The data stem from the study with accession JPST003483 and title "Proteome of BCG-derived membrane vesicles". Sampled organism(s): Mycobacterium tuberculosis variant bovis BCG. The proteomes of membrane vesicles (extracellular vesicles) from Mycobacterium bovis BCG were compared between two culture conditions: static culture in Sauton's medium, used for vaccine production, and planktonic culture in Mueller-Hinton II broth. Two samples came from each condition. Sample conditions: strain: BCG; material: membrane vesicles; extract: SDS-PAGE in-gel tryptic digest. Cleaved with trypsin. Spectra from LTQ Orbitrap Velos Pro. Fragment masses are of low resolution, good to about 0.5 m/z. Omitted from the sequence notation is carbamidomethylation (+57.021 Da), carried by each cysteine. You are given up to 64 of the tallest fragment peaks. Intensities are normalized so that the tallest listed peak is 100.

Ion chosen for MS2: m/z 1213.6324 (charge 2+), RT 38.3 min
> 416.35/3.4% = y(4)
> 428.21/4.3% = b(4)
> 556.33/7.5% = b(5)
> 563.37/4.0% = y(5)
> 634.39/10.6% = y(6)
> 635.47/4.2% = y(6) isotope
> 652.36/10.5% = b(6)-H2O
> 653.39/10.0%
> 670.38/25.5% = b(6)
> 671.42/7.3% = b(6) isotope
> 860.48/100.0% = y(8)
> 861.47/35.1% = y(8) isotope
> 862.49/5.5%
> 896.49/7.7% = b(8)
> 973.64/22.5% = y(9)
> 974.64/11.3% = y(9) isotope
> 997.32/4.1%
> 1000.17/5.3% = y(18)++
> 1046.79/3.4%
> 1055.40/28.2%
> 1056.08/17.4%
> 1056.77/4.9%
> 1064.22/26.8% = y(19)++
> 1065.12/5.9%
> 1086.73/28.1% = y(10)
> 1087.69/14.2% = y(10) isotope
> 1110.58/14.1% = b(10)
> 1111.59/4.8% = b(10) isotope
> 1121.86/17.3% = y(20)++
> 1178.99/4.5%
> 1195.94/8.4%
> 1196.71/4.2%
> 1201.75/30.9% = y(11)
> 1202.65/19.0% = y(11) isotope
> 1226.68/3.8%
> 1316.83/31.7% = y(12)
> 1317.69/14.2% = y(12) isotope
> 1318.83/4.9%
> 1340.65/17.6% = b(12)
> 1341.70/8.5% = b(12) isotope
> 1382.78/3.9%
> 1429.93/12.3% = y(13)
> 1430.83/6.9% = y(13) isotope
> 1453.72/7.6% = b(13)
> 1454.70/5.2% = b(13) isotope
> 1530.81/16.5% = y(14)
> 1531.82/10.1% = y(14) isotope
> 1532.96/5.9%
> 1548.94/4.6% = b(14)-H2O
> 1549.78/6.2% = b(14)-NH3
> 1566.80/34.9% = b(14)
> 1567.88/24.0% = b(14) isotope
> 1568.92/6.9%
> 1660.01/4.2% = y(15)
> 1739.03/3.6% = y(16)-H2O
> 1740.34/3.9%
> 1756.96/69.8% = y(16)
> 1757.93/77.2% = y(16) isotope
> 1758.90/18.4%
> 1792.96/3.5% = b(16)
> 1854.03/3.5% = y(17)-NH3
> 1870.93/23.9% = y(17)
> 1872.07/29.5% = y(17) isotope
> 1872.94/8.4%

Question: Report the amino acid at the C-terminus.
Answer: That is arginine (R).

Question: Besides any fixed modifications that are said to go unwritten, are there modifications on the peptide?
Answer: No reportable modification.

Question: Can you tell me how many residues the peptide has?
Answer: 22 residues.

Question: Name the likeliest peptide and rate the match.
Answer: LADQKNPETLDDLLPEAFAVAR [99%]

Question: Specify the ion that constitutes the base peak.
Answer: At m/z 860.48: y(8), corresponding to the last 8 residues (PEAFAVAR), charge 1+.

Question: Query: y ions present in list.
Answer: y4, y5, y6, y8, y9, y10, y11, y12, y13, y14, y15, y16, y17, y18, y19 and y20.

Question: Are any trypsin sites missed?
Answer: The count is 1, after K5.

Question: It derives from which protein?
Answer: Protein translocase subunit SecA 1 (secA1, P9WGP5), residues 50 to 71.